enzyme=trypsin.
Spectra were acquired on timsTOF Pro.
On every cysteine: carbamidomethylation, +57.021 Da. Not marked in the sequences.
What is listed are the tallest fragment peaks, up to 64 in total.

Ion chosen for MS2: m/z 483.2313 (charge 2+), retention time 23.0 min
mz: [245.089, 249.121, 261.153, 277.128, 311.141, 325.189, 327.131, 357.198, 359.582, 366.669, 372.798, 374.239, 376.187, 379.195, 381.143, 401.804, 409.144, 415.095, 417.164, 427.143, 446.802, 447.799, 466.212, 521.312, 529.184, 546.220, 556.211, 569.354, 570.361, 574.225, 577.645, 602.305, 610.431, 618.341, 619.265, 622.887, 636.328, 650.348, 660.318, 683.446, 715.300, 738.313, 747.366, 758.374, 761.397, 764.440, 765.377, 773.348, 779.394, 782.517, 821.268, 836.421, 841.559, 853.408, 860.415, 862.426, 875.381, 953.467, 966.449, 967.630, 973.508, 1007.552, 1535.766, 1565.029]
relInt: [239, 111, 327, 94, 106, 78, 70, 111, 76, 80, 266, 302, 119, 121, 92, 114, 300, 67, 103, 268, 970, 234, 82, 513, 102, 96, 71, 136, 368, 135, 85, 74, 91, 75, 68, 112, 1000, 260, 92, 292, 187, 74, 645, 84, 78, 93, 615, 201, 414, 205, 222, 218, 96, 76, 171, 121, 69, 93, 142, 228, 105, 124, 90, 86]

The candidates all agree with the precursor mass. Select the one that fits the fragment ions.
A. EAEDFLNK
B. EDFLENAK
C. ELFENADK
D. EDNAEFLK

Candidate A, EAEDFLNK. The b and y ions that match come to 6 for A, 1 for B, 1 for C and 1 for D.

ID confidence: high
Ion assignments: 261.153 y2 | 374.239 y3 | 376.187 int. DFL | 427.143 b4-H2O | 521.312 y4 | 574.225 b5-H2O | 636.328 y5 | 747.366 y6-H2O | 765.377 y6 | 836.421 y7